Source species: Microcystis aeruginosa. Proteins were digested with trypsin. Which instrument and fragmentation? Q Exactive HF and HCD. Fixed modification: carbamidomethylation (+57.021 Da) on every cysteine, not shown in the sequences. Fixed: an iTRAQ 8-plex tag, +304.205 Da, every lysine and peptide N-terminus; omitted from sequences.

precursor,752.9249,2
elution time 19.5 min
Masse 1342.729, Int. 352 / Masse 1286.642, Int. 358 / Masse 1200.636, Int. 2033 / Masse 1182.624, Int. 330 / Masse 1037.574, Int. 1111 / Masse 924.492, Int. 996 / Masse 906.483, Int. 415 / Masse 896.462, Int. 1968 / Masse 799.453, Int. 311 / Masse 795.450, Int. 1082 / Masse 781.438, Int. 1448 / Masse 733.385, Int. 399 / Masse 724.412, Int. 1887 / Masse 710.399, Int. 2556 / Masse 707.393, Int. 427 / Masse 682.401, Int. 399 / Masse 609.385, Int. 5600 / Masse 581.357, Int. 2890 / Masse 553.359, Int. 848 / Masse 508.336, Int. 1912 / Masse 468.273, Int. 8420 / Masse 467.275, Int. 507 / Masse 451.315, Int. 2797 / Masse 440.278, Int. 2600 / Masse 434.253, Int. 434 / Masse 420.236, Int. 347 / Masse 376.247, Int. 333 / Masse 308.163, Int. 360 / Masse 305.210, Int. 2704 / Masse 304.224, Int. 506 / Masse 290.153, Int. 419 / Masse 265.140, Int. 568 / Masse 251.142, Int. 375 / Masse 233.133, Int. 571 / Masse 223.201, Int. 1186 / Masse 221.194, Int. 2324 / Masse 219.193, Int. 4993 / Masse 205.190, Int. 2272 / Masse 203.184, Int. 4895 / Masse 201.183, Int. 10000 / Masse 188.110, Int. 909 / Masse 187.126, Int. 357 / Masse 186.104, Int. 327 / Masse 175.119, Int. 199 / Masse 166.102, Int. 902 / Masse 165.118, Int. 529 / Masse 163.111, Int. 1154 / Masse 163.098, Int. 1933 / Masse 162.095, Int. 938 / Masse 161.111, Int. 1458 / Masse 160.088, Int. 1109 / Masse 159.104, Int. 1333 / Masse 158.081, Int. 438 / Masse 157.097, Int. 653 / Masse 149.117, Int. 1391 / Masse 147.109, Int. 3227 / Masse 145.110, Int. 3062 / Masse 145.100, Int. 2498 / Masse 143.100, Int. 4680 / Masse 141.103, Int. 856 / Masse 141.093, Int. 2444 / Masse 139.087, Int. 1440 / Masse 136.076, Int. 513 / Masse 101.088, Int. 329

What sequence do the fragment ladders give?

Given a precursor m/z of 752.9249 and a charge of 2+, the neutral mass equals 1503.835 Da.

y-ion series, C-terminus onward, starting at 19.018 (water plus a proton):
y1 451.315: +432.297 = K(+304.21)
y2 508.336: +57.021 = G
y3 609.385: +101.049 = T
y4 724.412: +115.027 = a mass that would fit D
y5 795.450: +71.038 = A
y6 924.492: +129.042 = E
y7 1037.574: +113.082 = L/I
Going from the last y ion to the whole peptide (MH+): 467.27 = Y with the terminal +304.21

From a start of one proton (1.007), the b ions read from the N-terminal end:
b1 468.273: +467.266 = Y with the terminal +304.21
b2 581.357: +113.084 = L/I
b3 710.399: +129.042 = E
b4 781.438: +71.039 = A
b5 896.462: +115.024 = a mass that would fit D
Remaining mass between the last b ion and MH+ - H2O: 590.37 = a gap that this step does not resolve

That gives YLEA{115.024}TGK; these steps do not settle the rest. I and L are not distinguished.

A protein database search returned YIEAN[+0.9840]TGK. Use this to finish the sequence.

The gap of 115.024 is N[+0.9840], calculated 115.027.
The peptide's calculated mass is 1503.839 Da.

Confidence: almost certain, 99%
Fragment matches:
468.27,b1
609.39,y3
581.36,b2
451.32,y1
305.21,cleaved tag
440.28,a1
710.40,b3
896.46,b5
508.34,y2
724.41,y4
781.44,b4
1037.57,y7
795.45,y5
924.49,y6
553.36,a2
136.08,imm Y
707.39,y4-NH3
906.48,y6-H2O
682.40,a3